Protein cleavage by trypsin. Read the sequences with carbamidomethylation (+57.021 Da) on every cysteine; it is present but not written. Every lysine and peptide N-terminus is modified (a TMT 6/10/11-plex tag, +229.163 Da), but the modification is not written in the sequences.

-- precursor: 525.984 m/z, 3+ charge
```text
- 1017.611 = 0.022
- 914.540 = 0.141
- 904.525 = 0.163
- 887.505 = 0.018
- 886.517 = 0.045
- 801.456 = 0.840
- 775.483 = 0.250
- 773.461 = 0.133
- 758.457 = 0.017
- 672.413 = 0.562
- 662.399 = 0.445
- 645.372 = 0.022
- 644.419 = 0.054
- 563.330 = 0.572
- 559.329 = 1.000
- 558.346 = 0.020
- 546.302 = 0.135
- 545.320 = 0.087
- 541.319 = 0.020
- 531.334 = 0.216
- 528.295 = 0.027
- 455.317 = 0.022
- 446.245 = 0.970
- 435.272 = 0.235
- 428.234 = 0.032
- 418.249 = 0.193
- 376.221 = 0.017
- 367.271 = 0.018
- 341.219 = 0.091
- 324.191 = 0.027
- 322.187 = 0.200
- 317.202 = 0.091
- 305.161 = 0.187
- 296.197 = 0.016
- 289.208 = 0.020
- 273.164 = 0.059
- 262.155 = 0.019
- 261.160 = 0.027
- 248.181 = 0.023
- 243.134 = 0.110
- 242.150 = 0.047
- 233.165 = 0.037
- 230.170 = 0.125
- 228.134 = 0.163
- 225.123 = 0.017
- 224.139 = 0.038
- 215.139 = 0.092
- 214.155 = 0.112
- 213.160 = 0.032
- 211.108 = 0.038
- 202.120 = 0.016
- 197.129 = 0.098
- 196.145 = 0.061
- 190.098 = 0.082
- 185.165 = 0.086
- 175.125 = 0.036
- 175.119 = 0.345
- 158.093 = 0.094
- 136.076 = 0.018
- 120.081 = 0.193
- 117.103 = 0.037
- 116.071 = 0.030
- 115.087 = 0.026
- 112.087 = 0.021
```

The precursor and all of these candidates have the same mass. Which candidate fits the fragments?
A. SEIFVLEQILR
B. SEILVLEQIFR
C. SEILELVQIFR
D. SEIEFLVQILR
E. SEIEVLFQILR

SEILELVQIFR, listed as C.

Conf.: high
Annotated peaks:
m/z 175.119: y(1)
m/z 322.187: y(2)
m/z 435.272: y(3)
m/z 563.330: y(4)
m/z 662.399: y(5)
m/z 775.483: y(6)
m/z 904.525: y(7)
m/z 1017.611: y(8)
m/z 317.202: b(1)
m/z 446.245: b(2)
m/z 559.329: b(3)
m/z 672.413: b(4)
m/z 801.456: b(5)
m/z 914.540: b(6)
m/z 158.093: y(1)-17
m/z 305.161: y(2)-17
m/z 545.320: y(4)-18
m/z 546.302: y(4)-17
m/z 645.372: y(5)-17
m/z 758.457: y(6)-17
m/z 886.517: y(7)-18
m/z 887.505: y(7)-17
m/z 428.234: b(2)-18
m/z 541.319: b(3)-18
m/z 289.208: a(1)
m/z 418.249: a(2)
m/z 531.334: a(3)
m/z 644.419: a(4)
m/z 773.461: a(5)
m/z 185.165: internal LV-28
m/z 213.160: internal LV
m/z 214.155: internal QI-28
m/z 215.139: internal EI-28
m/z 225.123: internal EI-18
m/z 228.134: internal VQ
m/z 233.165: internal IF-28
m/z 242.150: internal QI
m/z 243.134: internal EI
m/z 261.160: internal IF
m/z 341.219: internal LVQ
m/z 112.087: imm(R-17)
m/z 120.081: imm(F)
m/z 230.170: whole tag